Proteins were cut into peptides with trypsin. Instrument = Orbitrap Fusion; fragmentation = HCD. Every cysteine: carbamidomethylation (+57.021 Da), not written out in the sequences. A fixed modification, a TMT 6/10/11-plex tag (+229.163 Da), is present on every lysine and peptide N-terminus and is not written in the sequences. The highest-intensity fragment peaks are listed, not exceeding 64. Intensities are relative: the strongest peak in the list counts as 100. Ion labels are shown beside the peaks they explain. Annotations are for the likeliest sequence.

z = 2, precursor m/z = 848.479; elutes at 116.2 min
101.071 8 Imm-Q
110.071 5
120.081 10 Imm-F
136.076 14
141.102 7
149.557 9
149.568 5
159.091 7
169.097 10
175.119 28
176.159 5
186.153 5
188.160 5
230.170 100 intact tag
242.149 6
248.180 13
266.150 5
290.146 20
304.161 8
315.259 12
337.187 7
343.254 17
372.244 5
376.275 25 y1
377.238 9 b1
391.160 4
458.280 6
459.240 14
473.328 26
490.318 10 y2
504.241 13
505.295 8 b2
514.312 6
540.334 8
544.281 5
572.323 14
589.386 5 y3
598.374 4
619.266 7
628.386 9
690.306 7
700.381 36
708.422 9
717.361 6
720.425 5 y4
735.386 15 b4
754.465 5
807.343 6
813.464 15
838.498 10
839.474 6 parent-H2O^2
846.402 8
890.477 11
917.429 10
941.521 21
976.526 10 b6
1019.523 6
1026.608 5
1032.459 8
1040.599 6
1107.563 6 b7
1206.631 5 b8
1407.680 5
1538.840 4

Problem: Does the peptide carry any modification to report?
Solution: No, there is none to report.

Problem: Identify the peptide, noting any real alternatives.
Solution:
1. FQTEIQMVNK	99%

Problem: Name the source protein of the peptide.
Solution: Aspartate--tRNA ligase, cytoplasmic (F1S0D9), residues 321 to 330; it is shared, with other genes numbering 10.

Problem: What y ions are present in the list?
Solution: y1, y2, y3 and y4.